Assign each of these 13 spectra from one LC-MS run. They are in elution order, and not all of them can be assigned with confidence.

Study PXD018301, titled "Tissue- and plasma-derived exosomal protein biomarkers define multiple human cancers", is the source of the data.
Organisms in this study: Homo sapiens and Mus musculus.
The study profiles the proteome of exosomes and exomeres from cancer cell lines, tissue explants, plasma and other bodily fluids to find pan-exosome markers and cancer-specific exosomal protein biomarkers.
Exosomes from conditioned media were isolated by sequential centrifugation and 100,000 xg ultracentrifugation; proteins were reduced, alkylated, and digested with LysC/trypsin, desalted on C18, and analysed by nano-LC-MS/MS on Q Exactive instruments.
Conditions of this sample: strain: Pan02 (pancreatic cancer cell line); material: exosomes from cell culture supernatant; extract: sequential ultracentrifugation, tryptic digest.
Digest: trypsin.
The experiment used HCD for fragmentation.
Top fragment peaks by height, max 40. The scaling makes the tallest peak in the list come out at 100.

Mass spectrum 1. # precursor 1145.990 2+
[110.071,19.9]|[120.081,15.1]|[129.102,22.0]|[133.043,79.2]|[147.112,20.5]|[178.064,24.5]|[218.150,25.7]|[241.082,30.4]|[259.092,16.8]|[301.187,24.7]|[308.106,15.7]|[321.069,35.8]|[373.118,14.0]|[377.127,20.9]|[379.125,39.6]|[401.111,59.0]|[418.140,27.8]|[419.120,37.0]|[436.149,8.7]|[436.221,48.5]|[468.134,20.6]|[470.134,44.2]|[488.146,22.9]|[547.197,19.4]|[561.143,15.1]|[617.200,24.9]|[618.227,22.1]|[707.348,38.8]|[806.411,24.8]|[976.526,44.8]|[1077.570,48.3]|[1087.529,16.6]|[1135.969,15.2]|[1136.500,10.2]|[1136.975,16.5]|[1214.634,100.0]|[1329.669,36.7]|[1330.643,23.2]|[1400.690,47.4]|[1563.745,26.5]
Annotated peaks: 147.112: y1, 218.150: y2, 436.221: y4, 707.348: y6, 806.411: y7, 976.526: y9, 1077.570: y10, 1214.634: y11, 1329.669: y12, 1400.690: y13, 1563.745: y14, 259.092: b2, 419.120: b3, 129.102: y1-H2O, 241.082: b2-H2O, 401.111: b3-H2O, 561.143: b4-H2O, 1135.969: parent-H2O^2, 308.106: int. C[Carbamidomethyl]F, 321.069: int. C[Carbamidomethyl]C[Carbamidomethyl], 468.134: int. C[Carbamidomethyl]C[Carbamidomethyl]F, 110.071: Imm-H, 120.081: Imm-F, 133.043: Imm-C(cam)
Putative peptide: EEC[Carbamidomethyl]C[Carbamidomethyl]FYADHTGLVRDSMAK with an M+2 precursor
Reliability: confident, 99%
Next best: none close
Modifications: carbamidomethylation on C3 and carbamidomethylation on C4
Elemental formula: C95H145N27O33S3
Calculated monoisotopic mass: 2287.9660 Da
Explained intensity: 70%

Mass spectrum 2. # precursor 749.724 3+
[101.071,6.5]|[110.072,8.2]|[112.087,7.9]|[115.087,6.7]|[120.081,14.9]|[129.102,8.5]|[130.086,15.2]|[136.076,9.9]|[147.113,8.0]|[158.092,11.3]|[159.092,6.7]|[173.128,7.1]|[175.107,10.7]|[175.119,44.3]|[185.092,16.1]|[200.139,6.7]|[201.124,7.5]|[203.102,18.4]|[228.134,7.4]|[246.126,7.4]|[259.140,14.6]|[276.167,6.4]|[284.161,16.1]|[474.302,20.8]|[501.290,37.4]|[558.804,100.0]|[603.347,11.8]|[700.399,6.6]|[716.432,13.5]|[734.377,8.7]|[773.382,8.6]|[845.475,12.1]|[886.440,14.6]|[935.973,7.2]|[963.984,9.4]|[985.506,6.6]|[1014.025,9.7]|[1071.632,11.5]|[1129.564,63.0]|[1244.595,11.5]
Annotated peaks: 175.119: y1, 276.167: y2, 474.302: y4, 603.347: y5, 716.432: y6, 845.475: y7, 501.290: y8^2, 558.804: y9^2, 773.382: y12^2, 203.102: b2, 700.399: b6, 1129.564: b9, 1244.595: b10, 886.440: b14^2, 935.973: b15^2, 985.506: b16^2, 158.092: y1-NH3, 259.140: y2-NH3, 963.984: y15-NH3^2, 185.092: b2-H2O, 284.161: b3-H2O, 175.107: a2, 173.128: int. TV-CO, 201.124: int. TV, 101.071: Imm-Q, 112.087: Imm-R-NH3, 159.092: Imm-W
Putative peptide: TTVLREWQDDRELEVVTR with an M+2 precursor
Reliability: confident, 99%
Next best: none close
Modifications: none
Elemental formula: C96H157N29O33
Calculated monoisotopic mass: 2244.1499 Da
Explained intensity: 80%

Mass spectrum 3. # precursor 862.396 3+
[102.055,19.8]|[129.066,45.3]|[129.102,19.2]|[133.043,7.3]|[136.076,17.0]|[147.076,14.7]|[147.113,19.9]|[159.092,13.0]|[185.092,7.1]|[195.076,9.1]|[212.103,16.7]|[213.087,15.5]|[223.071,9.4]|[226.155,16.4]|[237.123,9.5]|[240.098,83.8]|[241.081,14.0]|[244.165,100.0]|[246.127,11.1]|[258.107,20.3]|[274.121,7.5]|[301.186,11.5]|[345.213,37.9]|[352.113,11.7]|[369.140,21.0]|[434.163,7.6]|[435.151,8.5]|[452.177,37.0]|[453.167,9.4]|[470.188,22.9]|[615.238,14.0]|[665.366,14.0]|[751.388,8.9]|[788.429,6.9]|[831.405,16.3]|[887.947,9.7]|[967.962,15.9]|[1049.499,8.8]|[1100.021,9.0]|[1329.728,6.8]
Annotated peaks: 147.113: y1, 244.165: y2, 345.213: y3, 788.429: y7, 1329.728: y12, 665.366: y12^2, 751.388: y14^2, 831.405: y15^2, 887.947: y16^2, 967.962: y17^2, 1049.499: y18^2, 1100.021: y19^2, 258.107: b2, 129.102: y1-H2O, 226.155: y2-H2O, 240.098: b2-H2O, 241.081: b2-NH3, 369.140: b3-H2O, 470.188: b4-H2O, 102.055: a1, 246.127: int. C[Carbamidomethyl]I-CO, 274.121: int. C[Carbamidomethyl]I, 133.043: Imm-C(cam), 136.076: Imm-Y, 159.092: Imm-W
Putative peptide: EQETYC[Carbamidomethyl]IC[Carbamidomethyl]GN[Deamidated]GRQTVSWAVTPK
Reliability: confident, 98%
Next best: none close
Modifications: carbamidomethylation on C6, carbamidomethylation on C8 and deamidation on N10
Elemental formula: C109H169N31O38S2
Calculated monoisotopic mass: 2584.1686 Da
Explained intensity: 70%

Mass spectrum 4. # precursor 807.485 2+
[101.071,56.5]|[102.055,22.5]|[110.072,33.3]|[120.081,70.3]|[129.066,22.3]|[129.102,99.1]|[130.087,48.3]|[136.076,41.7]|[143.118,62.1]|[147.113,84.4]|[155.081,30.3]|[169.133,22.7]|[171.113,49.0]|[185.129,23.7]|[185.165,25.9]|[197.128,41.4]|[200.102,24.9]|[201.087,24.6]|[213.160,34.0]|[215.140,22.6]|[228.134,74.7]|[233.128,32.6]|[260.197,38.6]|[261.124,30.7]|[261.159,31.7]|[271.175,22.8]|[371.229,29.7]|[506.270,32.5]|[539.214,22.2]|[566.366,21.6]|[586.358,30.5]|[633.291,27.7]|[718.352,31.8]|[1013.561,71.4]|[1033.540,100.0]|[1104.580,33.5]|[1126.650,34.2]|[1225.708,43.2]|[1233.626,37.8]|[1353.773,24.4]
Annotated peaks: 147.113: y1, 260.197: y2, 213.160: b2, 1013.561: b9, 1126.650: b10, 1225.708: b11, 1353.773: b12, 129.102: y1-H2O, 130.087: y1-NH3, 371.229: y3-NH3, 185.165: a2, 101.071: Imm-Q, 102.055: Imm-E
Putative peptide: IVVTRSEIDLVQIK with an M+1 precursor
Reliability: probable, 90%
Next best: none close
Modifications: none
Elemental formula: C72H129N19O22
Calculated monoisotopic mass: 1611.9560 Da
Explained intensity: 38%

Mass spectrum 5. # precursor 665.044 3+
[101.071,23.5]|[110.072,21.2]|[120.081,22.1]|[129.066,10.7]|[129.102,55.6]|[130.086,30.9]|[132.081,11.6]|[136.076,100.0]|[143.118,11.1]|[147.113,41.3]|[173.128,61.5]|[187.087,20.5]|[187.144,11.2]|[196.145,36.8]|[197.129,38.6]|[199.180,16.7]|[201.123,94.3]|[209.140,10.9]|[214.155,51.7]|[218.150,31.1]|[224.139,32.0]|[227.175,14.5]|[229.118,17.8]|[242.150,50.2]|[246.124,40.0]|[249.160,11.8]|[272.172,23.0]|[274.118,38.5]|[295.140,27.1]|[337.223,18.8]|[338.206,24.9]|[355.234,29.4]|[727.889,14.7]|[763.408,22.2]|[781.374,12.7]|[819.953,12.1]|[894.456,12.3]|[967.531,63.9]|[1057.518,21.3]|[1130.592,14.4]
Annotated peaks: 147.113: y1, 218.150: y2, 727.889: y14^2, 763.408: y15^2, 819.953: y16^2, 242.150: b2, 355.234: b3, 129.102: y1-H2O, 130.086: y1-NH3, 201.123: y2-NH3, 224.139: b2-H2O, 337.223: b3-H2O, 338.206: b3-NH3, 101.071: a1, 214.155: a2
Putative peptide: QLLLAGLQNAGRS[Formyl]PTNLAK
Reliability: unlikely, 25%
Next best: QLLLAGLQNAGRSPT[Formyl]NLAK - unlikely, 10%; other - likely, 65%
The doubt is over which residue is modified.

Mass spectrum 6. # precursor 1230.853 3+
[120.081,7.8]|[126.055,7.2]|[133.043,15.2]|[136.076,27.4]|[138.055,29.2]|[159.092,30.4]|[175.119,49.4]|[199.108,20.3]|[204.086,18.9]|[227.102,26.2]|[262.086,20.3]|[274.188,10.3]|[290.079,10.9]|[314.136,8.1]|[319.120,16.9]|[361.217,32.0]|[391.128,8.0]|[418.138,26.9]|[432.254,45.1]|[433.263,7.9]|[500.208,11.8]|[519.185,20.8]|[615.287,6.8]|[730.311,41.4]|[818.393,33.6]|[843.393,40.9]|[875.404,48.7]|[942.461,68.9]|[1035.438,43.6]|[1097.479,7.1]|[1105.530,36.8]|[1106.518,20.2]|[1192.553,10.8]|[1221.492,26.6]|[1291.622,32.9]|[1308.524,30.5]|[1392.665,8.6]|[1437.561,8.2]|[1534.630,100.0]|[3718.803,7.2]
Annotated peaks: 175.119: y1, 274.188: y2, 361.217: y3, 432.254: y4, 818.393: y7, 875.404: y8, 1035.438: y9, 1221.492: y11, 1308.524: y12, 1437.561: y13, 1534.630: y14, 615.287: b6, 730.311: b7, 843.393: b8, 942.461: b9, 1105.530: b10, 1192.553: b11, 1291.622: b12, 1392.665: b13, 199.108: int. PE-CO, 227.102: int. PE, 262.086: int. TC[Carbamidomethyl], 290.079: int. C[Carbamidomethyl]E, 314.136: int. PES, 391.128: int. TC[Carbamidomethyl]E, 418.138: int. C[Carbamidomethyl]EQ, 519.185: int. TC[Carbamidomethyl]EQ, 133.043: Imm-C(cam), 136.076: Imm-Y, 159.092: Imm-W
Putative peptide: DTGGRQDIVYSVTC[Carbamidomethyl]EQC[Carbamidomethyl]WPESGEC[Carbamidomethyl]GPC[Carbamidomethyl]EASVR with an M+1 precursor
Reliability: confident, 98%
Next best: none close
Modifications: carbamidomethylation on C14, carbamidomethylation on C17, carbamidomethylation on C24 and carbamidomethylation on C27
Elemental formula: C149H229N45O57S4
Calculated monoisotopic mass: 3688.5287 Da
Explained intensity: 87%

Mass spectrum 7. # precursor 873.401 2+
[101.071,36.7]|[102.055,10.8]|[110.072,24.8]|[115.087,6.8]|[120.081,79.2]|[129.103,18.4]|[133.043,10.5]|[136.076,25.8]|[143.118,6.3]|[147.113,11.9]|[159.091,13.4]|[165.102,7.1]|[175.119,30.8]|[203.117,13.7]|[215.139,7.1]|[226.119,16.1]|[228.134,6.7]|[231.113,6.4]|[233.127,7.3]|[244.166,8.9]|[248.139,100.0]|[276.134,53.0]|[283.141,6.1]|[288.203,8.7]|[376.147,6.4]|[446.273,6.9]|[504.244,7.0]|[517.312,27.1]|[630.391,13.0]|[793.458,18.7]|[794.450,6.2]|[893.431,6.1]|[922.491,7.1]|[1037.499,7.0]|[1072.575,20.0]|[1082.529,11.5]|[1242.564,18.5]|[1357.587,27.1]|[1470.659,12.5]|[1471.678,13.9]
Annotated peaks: 175.119: y1, 288.203: y2, 517.312: y4, 630.391: y5, 793.458: y6, 922.491: y7, 1082.529: y8, 1242.564: y9, 1357.587: y10, 1470.659: y11, 276.134: b2, 504.244: b4, 101.071: a1, 248.139: a2, 215.139: int. IT, 102.055: Imm-E, 120.081: Imm-F, 133.043: Imm-C(cam), 136.076: Imm-Y
Putative peptide: [Carbamidomethyl]-AFLDC[Carbamidomethyl]C[Carbamidomethyl]EYITQLR
Reliability: likely, 65%
Next best: other - unlikely, 35%

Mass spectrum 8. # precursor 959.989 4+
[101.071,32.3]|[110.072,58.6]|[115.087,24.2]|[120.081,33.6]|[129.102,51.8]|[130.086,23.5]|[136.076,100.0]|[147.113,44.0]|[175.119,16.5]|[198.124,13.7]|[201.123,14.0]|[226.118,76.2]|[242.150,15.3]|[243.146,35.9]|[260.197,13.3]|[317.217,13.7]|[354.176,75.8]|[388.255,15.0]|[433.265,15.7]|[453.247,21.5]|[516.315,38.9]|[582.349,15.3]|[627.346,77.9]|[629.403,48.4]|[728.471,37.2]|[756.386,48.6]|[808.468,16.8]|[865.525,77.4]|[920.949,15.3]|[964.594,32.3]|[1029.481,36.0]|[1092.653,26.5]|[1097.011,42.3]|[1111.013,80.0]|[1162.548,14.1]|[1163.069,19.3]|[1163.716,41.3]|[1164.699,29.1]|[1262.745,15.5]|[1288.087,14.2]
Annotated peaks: 147.113: y1, 260.197: y2, 317.217: y3, 388.255: y4, 516.315: y6, 629.403: y7, 728.471: y8, 865.525: y9, 433.265: y9^2, 964.594: y10, 1092.653: y11, 582.349: y12^2, 808.468: y16^2, 627.346: b5, 756.386: b6, 920.949: b15^2, 1029.481: b17^2, 1111.013: b18^2, 129.102: y1-H2O, 130.086: y1-NH3, 198.124: int. PQ-CO, 201.123: int. SL, 226.118: int. PQ, 242.150: int. LGA, 354.176: int. PQQ, 453.247: int. PQQV, 101.071: Imm-Q, 110.072: Imm-H, 136.076: Imm-Y
Putative peptide: ELRLDEPPRTC[Carbamidomethyl]WSSLC[Carbamidomethyl]GYPQQVAQVHVLGAAGLK with an M+1 precursor
Reliability: confident, 98%
Next best: none close
Modifications: carbamidomethylation on C11 and carbamidomethylation on C16
Elemental formula: C168H267N49O50S2
Calculated monoisotopic mass: 3834.9298 Da
Explained intensity: 80%

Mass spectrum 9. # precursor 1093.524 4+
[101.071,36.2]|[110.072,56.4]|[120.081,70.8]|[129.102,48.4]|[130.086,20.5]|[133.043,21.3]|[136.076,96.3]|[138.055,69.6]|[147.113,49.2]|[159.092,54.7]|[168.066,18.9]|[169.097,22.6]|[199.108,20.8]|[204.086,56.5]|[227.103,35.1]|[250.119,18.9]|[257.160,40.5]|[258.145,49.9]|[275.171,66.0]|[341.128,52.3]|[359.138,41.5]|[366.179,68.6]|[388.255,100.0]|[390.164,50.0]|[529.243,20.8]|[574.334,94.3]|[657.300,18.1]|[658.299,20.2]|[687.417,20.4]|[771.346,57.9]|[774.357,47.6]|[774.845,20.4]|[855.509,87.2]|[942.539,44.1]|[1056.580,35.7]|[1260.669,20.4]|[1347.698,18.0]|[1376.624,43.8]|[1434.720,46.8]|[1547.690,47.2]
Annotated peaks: 147.113: y1, 275.171: y2, 388.255: y3, 574.334: y4, 687.417: y5, 855.509: y7, 942.539: y8, 1056.580: y9, 1260.669: y11, 1347.698: y12, 1434.720: y13, 366.179: b3, 529.243: b4, 657.300: b5, 771.346: b6, 1376.624: b12, 1547.690: b14, 774.357: b14^2, 129.102: y1-H2O, 130.086: y1-NH3, 257.160: y2-H2O, 258.145: y2-NH3, 169.097: int. PA, 199.108: int. PT, 227.103: int. PE, 341.128: int. PTC[Carbamidomethyl]-H2O, 359.138: int. PTC[Carbamidomethyl], 390.164: int. PEY, 101.071: Imm-Q, 110.072: Imm-H, 120.081: Imm-F, 133.043: Imm-C(cam), 136.076: Imm-Y, 159.092: Imm-W, 658.299: b5+i
Putative peptide: DLHYQNPHSNAVGNPEYLNTAQPTC[Carbamidomethyl]LSSGFNSPALWIQK with an M+2 precursor
Reliability: likely, 75%
Next best: DLHYQNPHSNAVGNPEYLN[Deamidated]TAQPTC[Carbamidomethyl]LSSGFNSPALWIQK with an M+1 precursor - unlikely, 5%; other - unlikely, 20%
A deamidated peptide is hard to tell from a heavier isotope of the unmodified one.

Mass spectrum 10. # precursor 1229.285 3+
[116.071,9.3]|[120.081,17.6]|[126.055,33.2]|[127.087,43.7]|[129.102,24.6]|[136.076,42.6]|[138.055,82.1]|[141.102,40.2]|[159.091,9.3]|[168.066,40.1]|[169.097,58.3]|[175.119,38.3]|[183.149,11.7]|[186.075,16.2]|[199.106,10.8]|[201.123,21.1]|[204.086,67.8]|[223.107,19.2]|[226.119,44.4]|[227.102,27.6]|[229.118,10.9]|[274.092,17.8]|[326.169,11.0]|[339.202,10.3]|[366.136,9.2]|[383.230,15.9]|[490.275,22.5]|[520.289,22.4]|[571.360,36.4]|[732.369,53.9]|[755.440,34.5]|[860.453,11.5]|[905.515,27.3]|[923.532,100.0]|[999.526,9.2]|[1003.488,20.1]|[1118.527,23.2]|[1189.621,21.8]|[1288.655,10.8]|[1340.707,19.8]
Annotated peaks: 175.119: y1, 520.289: y4, 732.369: y6, 1189.621: y10, 490.275: b4, 1118.527: b10, 326.169: int. PEV, 136.076: Imm-Y
Putative peptide: GRYLPEVMGDGLANQINNPEVEVDITKPDMTIR with an M+1 precursor
Reliability: probable, 85%
Next best: other - unlikely, 15%
Modifications: none
Elemental formula: C158H258N44O53S2
Calculated monoisotopic mass: 3683.8287 Da
Explained intensity: 21%

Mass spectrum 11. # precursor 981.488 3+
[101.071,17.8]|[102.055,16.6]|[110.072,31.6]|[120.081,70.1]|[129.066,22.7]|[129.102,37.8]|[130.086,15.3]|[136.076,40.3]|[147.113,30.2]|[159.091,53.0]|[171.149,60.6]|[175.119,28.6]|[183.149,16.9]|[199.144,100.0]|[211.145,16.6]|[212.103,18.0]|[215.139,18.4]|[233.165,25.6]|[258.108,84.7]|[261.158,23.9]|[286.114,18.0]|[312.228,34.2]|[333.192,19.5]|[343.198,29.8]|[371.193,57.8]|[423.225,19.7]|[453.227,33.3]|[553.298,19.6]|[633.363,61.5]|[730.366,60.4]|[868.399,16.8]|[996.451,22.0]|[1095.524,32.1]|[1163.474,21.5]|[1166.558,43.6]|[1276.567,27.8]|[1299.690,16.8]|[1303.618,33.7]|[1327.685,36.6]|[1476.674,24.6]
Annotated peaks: 175.119: y1, 453.227: y3, 868.399: y7, 996.451: y8, 1095.524: y9, 1166.558: y10, 1303.618: y11, 199.144: b2, 312.228: b3, 171.149: a2, 233.165: int. IF-CO, 261.158: int. IF, 101.071: Imm-Q, 102.055: Imm-E, 110.072: Imm-H, 120.081: Imm-F, 136.076: Imm-Y
Putative peptide: VVIFTANSLGGSESYLHAVQSNVDMFR with an M+1 precursor
Reliability: probable, 85%
Next best: other - unlikely, 15%
Modifications: none
Elemental formula: C130H201N35O41S
Calculated monoisotopic mass: 2940.4440 Da
Explained intensity: 46%

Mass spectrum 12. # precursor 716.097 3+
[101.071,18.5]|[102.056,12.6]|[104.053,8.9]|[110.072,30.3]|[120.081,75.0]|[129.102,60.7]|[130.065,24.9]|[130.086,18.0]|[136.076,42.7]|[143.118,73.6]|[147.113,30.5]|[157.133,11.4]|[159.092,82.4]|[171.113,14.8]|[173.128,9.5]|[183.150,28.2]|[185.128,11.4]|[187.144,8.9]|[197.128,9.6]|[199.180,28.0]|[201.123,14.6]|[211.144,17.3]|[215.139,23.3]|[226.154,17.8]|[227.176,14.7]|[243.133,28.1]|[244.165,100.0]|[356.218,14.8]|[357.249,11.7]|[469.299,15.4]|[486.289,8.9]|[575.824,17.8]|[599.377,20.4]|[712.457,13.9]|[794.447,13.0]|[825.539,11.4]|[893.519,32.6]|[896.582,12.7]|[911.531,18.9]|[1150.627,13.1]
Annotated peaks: 147.113: y1, 244.165: y2, 357.249: y3, 486.289: y4, 599.377: y5, 712.457: y6, 825.539: y7, 896.582: y8, 171.113: b2, 129.102: y1-H2O, 130.086: y1-NH3, 226.154: y2-H2O, 143.118: a2, 356.218: int. LLE, 469.299: int. LLLE, 101.071: Imm-Q, 102.056: Imm-E, 159.092: Imm-W
Putative peptide: GIPLQLRGEVWALLLEIPK with an M+1 precursor
Reliability: probable, 95%
Next best: none close
Modifications: none
Elemental formula: C102H169N25O25
Calculated monoisotopic mass: 2144.2721 Da
Explained intensity: 53%

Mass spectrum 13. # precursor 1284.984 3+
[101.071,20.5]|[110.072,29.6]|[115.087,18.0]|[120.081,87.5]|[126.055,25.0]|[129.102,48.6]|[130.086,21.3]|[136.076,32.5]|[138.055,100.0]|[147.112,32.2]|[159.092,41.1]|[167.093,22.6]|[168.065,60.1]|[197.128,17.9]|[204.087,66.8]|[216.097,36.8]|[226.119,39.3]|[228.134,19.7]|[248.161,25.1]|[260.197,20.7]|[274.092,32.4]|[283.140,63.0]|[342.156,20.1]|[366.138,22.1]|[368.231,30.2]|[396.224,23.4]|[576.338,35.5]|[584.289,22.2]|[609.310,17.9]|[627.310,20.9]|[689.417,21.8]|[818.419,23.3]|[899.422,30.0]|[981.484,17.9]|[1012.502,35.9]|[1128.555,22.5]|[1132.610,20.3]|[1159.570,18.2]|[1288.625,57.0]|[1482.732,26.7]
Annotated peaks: 147.112: y1, 248.161: y2, 576.338: y6, 689.417: y7, 1132.610: y11, 129.102: y1-H2O, 130.086: y1-NH3, 1482.732: y28-NH3^2, 216.097: int. GSA, 283.140: int. PQG, 396.224: int. PQGI, 101.071: Imm-Q, 110.072: Imm-H, 120.081: Imm-F
Putative peptide: HFEIEVDIFEPQGISMLDAEASFITNDLLGSALTK with an M+2 precursor
Reliability: possible, 60%
Next best: other - possible, 40%